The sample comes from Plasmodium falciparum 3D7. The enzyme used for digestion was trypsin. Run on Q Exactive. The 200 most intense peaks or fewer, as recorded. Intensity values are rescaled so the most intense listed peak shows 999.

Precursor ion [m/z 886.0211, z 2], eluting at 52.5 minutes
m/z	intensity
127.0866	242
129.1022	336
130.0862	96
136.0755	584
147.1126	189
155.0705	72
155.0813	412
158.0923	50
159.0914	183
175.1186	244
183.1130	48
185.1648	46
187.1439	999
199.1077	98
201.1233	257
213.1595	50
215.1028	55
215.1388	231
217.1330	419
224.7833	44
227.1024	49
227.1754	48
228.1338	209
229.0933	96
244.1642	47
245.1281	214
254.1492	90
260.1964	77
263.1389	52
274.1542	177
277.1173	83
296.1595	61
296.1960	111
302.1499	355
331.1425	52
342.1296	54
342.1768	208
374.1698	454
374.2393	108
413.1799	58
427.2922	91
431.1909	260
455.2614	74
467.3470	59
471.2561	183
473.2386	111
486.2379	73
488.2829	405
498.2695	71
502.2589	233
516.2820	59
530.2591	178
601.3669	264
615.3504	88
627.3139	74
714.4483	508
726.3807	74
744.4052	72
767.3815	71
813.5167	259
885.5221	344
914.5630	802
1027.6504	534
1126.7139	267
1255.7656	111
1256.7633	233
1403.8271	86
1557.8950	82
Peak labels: 147.1126 (y1 +K), 260.1964 (y2 +L), 374.2393 (y3 +N), 488.2829 (y4 +N), 601.3669 (y5 +L), 714.4483 (y6 +L), 813.5167 (y7 +V), 914.5630 (y8 +T), 1027.6504 (y9 +L), 1126.7139 (y10 +V), 1255.7656 (y11 +E), 215.1388 (b2 +TI), 516.2820 (b5 +GPF), 129.1022 (y1-H2O), 130.0862 (y1-NH3), 471.2561 (y4-NH3), 254.1492 (b3-H2O), 498.2695 (b5-H2O), 627.3139 (b6-H2O), 726.3807 (b7-H2O), 187.1439 (a2), 244.1642 (a3), 127.0866 (int(GP-CO)), 155.0813 (int(GP)), 183.1130 (int(TV-H2O)), 185.1648 (int(VL-CO)), 201.1233 (int(TV)), 213.1595 (int(VL)), 217.1330 (int(PF-CO)), 227.1754 (int(LL)), 228.1338 (int(LN)), 229.0933 (int(NN)), 245.1281 (int(PF)), 277.1173 (int(FE)), 302.1499 (int(GPF)), 342.1768 (int(LNN)), 374.1698 (int(PFE)), 427.2922 (int(LTVL)), 431.1909 (int(GPFE)), 455.2614 (int(LLNN)), 473.2386 (int(PFEV))
Sequences that fit: {"TIGPFEVLTVLLNNLK": "firm"}
PTMs: none; Calculated mass: 1770.0291 Da; Precursor mass error: -0.8 ppm; Taxon: Plasmodium falciparum; Stretches of unproven order: T1-I2, G3-F5